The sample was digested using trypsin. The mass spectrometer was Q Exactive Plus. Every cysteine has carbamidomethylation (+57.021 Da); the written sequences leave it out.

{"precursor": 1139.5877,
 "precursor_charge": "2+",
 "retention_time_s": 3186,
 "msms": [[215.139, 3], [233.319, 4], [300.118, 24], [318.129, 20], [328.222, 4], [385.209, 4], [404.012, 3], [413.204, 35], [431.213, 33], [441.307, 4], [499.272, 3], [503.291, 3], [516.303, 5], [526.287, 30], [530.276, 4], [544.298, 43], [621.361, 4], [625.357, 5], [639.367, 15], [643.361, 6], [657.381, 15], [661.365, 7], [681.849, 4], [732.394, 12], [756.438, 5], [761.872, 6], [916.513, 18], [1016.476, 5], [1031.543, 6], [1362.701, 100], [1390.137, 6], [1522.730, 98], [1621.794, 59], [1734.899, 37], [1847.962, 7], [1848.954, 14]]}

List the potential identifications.
SETIIIVCPYADALASASAVAR, very strong

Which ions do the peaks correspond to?
internal-TI (215.139) | b3-H2O (300.118) | b3 (318.129) | internal-TII (328.222) | b4-H2O (413.204) | b4 (431.213) | internal-TIII (441.307) | y5 (503.291) | a5 (516.303) | b5-H2O (526.287) | b5 (544.298) | b6-H2O (639.367) | y7-H2O (643.361) | b6 (657.381) | y7 (661.365) | y14^2 (681.849) | y8 (732.394) | b7 (756.438) | y15^2 (761.872) | y10 (916.513) | y11 (1031.543) | y14 (1362.701) | y15 (1522.730) | y16 (1621.794) | y17 (1734.899) | y18 (1847.962) | y18 M+1 (1848.954)